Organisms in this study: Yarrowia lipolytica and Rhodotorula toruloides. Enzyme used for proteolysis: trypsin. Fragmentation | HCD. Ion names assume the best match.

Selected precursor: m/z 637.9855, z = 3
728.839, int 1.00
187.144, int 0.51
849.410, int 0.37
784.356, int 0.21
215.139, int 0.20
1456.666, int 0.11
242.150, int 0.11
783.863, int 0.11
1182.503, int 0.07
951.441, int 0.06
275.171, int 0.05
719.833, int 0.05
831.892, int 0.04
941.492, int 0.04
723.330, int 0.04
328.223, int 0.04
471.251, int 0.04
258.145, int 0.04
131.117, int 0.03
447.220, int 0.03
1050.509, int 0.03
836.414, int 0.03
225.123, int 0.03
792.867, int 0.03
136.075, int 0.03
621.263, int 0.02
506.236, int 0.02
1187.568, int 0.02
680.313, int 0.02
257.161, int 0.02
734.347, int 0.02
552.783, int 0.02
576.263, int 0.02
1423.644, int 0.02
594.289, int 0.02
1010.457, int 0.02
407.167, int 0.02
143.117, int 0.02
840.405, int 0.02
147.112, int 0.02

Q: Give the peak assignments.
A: 147.11 is y1 +K, 275.17 is y2 +Q, 447.22 is y4 +GD, 576.26 is y5 +E, 723.33 is y6 +F, 836.41 is y7 +I, 951.44 is y8 +D, 1050.51 is y9 +V, 1187.57 is y10 +H, 594.29 is y10++, 680.31 is y12++ +GD, 1456.67 is y13 +P, 728.84 is y13++, 792.87 is y14++ +Q, 849.41 is y15++ +L, 215.14 is b2 +TI, 328.22 is b3 +L, 257.16 is y2-H2O, 258.15 is y2-NH3, 719.83 is y13-H2O++, 783.86 is y14-H2O++, 784.36 is y14-NH3++, 840.41 is y15-H2O++, 187.14 is a2, 242.15 is int LQ, 407.17 is int PGDH, 506.24 is int PGDHV, 621.26 is int PGDHVD

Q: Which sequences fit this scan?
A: TILQPGDHVDIFEGDQK, almost certain, 99%

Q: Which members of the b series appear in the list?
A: b2 and b3.

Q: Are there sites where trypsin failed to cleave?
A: None.